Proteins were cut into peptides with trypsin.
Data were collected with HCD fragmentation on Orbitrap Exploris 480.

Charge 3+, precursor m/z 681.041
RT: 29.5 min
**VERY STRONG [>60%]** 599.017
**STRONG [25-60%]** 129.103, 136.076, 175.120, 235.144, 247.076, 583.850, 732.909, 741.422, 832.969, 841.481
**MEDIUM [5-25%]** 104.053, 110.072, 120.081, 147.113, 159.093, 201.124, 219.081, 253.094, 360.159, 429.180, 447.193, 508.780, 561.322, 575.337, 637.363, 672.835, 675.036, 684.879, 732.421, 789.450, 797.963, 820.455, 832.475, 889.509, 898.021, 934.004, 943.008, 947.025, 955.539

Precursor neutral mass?
Evaluating 3 × (m/z − 1.00728) gives 2040.101 Da.

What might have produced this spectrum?
MDISIISDRNNPLLQRR, very high

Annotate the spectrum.
- y1, 175.120
- y9++, 583.850
- y11++, 684.879
- y12++, 741.422
- y13++, 797.963
- y14++, 841.481
- y14+++, 561.322
- y15++, 898.021
- y15+++, 599.017
- y16++, 955.539
- y16+++, 637.363
- b2, 247.076
- b3, 360.159
- b4, 447.193
- b16++, 934.004
- y9-NH3++, 575.337
- y12-H2O++, 732.421
- y12-NH3++, 732.909
- y13-NH3++, 789.450
- y14-H2O++, 832.475
- y14-NH3++, 832.969
- y15-NH3++, 889.509
- y16-NH3++, 947.025
- b4-H2O, 429.180
- a2, 219.081
- precursor-H2O+++, 675.036
- int IS, 201.124
- immonium M, 104.053